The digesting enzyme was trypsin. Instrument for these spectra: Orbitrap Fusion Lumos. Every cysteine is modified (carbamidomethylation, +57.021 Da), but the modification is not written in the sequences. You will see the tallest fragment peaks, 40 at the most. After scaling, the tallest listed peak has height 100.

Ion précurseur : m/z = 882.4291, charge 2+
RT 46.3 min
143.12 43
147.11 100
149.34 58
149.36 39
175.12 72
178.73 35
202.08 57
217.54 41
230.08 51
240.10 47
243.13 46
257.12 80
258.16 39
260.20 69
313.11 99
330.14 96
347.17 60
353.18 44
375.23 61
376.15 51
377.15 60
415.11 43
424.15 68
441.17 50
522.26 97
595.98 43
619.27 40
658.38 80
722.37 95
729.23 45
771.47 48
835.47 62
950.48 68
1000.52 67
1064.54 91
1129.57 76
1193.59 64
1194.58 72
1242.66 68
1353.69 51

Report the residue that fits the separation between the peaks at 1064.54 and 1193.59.
The gap comes to 129.05. The residue that fits is glutamate (E), residue mass 129.04.

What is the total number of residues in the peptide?
Peptide length = 15 residues.

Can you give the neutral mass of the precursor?
Multiplying (m/z − 1.00728) by 2 gives a neutral mass of 1762.844 Da.

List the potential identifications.
SNQQLENDLSLM[+15.9949]DIK
Match probability: 99%
Other contenders: nothing close

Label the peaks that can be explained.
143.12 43 ?
147.11 100 y1
149.34 58 ?
149.36 39 ?
175.12 72 ?
178.73 35 ?
202.08 57 b2
217.54 41 ?
230.08 51 int ND
240.10 47 ?
243.13 46 int LE
257.12 80 int QQ
258.16 39 ?
260.20 69 y2
313.11 99 b3-NH3
330.14 96 b3
347.17 60 ?
353.18 44 ?
375.23 61 y3
376.15 51 int LM[+15.9949]D
377.15 60 ?
415.11 43 ?
424.15 68 ?
441.17 50 b4-NH3
522.26 97 y4
595.98 43 ?
619.27 40 ?
658.38 80 y6-CH4SO
722.37 95 y6
729.23 45 ?
771.47 48 y7-CH4SO
835.47 62 y7
950.48 68 y8
1000.52 67 ?
1064.54 91 y9
1129.57 76 y10-CH4SO
1193.59 64 y10
1194.58 72 ?
1242.66 68 y11-CH4SO
1353.69 51 ?

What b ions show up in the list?
b2 and b3.

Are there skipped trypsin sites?
No site was missed.

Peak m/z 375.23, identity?
Identity of m/z 375.23: y3 - the last 3 residues (DIK), charge 1+.